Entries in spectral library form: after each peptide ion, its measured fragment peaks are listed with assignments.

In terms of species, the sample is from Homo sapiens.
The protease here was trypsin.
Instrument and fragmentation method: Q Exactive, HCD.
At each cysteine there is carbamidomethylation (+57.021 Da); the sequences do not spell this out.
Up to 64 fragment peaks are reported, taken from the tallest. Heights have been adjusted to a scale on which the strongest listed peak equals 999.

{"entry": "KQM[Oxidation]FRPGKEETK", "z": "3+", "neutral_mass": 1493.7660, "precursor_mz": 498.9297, "moz": [129.102, 248.160, 651.842, 147.113, 493.254, 683.841, 130.086, 643.330, 675.331, 789.399, 587.814, 477.596, 240.134, 471.921, 642.837, 740.428, 624.311, 619.812, 110.071, 674.836, 592.313, 634.326, 788.412, 487.581, 209.103, 467.278, 230.150, 481.732, 666.326, 546.295, 487.248, 467.215, 492.925, 927.469, 481.229, 615.800, 463.732, 143.118, 101.108, 1055.522, 239.150, 115.087, 466.248, 856.440, 175.119, 465.916, 183.055, 583.801, 359.191, 1119.521, 578.810, 433.255, 610.812, 657.323, 222.123, 1028.515, 101.071, 120.081, 601.308, 665.831, 437.248, 102.055, 212.139, 610.318], "I": [999, 340, 337, 327, 272, 243, 225, 207, 207, 183, 171, 166, 150, 142, 139, 126, 119, 116, 110, 110, 84, 79, 78, 77, 77, 75, 75, 73, 70, 66, 65, 64, 62, 61, 60, 60, 57, 51, 47, 47, 46, 45, 45, 44, 44, 43, 42, 41, 40, 39, 39, 39, 39, 39, 39, 39, 39, 38, 37, 37, 34, 34, 34, 32], "annotation": ["y1-18", "y2", "y11-64^2+", "y1", "prec-17^3+", "y11^2+", "y1-17", "", "y11-17^2+", "", "y10-64^2+", "prec-64^3+", "b2-17", "", "", "", "b10^2+", "y10^2+", "", "b11^2+", "", "", "y7", "", "", "", "y2-18", "", "b11-17^2+", "y9^2+", "", "", "prec-18^3+", "", "", "b10-17^2+", "", "", "a1", "", "b2-18", "", "", "", "", "", "", "", "y3-18", "", "", "", "y10-18^2+", "", "", "", "immonium Q", "b2-18^2+", "", "b11-18^2+", "", "immonium E", "", ""]}
Probability: 99%